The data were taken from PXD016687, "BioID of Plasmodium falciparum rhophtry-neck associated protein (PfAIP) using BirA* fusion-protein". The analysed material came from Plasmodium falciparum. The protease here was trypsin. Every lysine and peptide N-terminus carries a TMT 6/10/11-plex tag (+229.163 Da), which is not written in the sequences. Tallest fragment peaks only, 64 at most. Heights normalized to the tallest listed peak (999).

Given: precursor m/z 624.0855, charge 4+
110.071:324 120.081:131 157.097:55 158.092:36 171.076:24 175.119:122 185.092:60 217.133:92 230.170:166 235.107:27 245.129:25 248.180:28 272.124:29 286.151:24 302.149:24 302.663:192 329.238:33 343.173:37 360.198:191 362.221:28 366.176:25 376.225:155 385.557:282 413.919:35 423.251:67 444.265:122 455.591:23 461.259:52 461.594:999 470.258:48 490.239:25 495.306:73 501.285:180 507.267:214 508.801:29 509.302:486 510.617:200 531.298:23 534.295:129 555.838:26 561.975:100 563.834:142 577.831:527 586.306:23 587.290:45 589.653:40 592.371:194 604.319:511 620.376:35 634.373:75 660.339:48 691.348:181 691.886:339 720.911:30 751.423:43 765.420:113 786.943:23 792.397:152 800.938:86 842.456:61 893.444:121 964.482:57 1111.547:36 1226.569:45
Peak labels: y(1) +R 175.119; y(4) +GGA 360.198; y(5) +F 507.267; y(6) +P 604.319; y(6)²⁺ 302.663; y(7) +S 691.348; y(8) +T 792.397; y(9) +T 893.444; y(10) +A 964.482; y(11) +F 1111.547; y(12) +D 1226.569; b(1) +V 329.238; b(2) +D 444.265; b(3) +S 531.298; b(4) +E 660.339; b(5)²⁺ +K 509.302; b(6)²⁺ +H 577.831; b(6)³⁺ 385.557; b(7)²⁺ +I 634.373; b(7)³⁺ 423.251; b(8)²⁺ +D 691.886; b(8)³⁺ 461.594; b(9)²⁺ +F 765.420; b(9)³⁺ 510.617; b(10)²⁺ +A 800.938; b(10)³⁺ 534.295; y(1)-NH3 158.092; y(3)-NH3 286.151; y(4)-NH3 343.173; y(5)-NH3 490.239; y(6)-NH3 587.290; b(11)-H2O²⁺ 842.456; internal SP-CO 157.097; internal SP 185.092; internal PF-CO 217.133; internal PF 245.129; internal PFG 302.149; internal HID 366.176; imm(H) 110.071; imm(F) 120.081; intact tag 230.170
Potential peptides: {"VDSEKHIDFATTSPFGGAR": "99%"}
Mods: only the fixed ones
Molecular formula: C105[13C]8H175N27[15N]2O34
Theoretical neutral mass: 2492.3065 Da
Mass error: +2.5 ppm
Backbone bonds with an ion: 16 of 18
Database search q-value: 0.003
Measured neutral mass: 2492.313 Da